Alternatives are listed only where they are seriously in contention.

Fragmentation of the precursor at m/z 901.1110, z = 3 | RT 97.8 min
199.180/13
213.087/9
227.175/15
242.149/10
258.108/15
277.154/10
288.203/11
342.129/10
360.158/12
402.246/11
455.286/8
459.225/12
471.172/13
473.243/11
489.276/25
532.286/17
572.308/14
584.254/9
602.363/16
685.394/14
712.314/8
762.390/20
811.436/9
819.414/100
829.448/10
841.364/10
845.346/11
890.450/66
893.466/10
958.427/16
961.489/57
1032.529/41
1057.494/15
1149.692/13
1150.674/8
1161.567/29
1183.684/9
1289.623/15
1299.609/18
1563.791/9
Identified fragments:
a2: 199.180
int PD: 213.087
b2: 227.175
int LQ: 242.149
int QE: 258.108
y2: 288.203
int PDE: 342.129
int LDM: 360.158
y3: 402.246
b4: 455.286
int LDMV: 459.225
int PDEE: 471.172
int LLDM: 473.243
y4: 489.276
int PDEEL: 584.254
y5: 602.363
b6: 685.394
int PDEELQ: 712.314
y6: 762.390
b8-H2O: 811.436
y7: 819.414
b8: 829.448
y8: 890.450
y9: 961.489
y10: 1032.529
y11: 1161.567
y12: 1289.623
b12: 1299.609
Putative peptide: LLLDMVGSPDEELQEAAAGC[Carbamidomethyl]ISNIR
Confidence: firm
Modifications: carbamidomethylation on C20; Share of listed intensity explained: 80%; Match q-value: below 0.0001; Measured neutral mass: 2700.311 Da; Stretches of unproven order: L3-D4, M5-V6, G7-S8, P9-E12, I24-R25

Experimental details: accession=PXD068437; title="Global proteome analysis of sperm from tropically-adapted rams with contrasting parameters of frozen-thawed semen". Sample organism: Ovis aries. Conditions of this sample: strain: hair sheep. The proteins were cleaved with trypsin. Measured on Q Exactive Plus.